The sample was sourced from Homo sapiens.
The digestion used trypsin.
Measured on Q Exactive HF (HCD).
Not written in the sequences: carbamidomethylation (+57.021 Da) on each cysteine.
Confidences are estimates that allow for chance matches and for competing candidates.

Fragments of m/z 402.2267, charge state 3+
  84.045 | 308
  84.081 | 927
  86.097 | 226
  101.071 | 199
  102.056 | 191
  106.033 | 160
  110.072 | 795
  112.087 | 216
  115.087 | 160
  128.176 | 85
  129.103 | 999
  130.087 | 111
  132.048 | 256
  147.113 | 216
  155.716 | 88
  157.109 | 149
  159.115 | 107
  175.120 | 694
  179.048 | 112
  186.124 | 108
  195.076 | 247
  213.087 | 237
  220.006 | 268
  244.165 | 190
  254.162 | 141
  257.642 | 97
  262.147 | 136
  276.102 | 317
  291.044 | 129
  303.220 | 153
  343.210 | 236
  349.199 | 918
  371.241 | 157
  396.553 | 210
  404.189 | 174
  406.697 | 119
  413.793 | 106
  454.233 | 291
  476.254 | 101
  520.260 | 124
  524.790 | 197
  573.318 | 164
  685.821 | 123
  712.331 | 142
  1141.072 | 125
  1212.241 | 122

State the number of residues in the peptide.
The peptide has 10 residues.

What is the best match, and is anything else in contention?
RPHEGTRPVR
Match probability: 0.98

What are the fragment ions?
110.072 -> H immonium, 175.120 -> y1+, 84.045 -> E-H2O immonium, 343.210 -> y6++, 112.087 -> R-NH3 immonium, 396.553 -> prec-NH3+++, 524.790 -> y9++, 102.056 -> E immonium, 371.241 -> y3+, 157.109 -> y1-H2O+, 254.162 -> b2+, 520.260 -> b4+, 186.124 -> y3++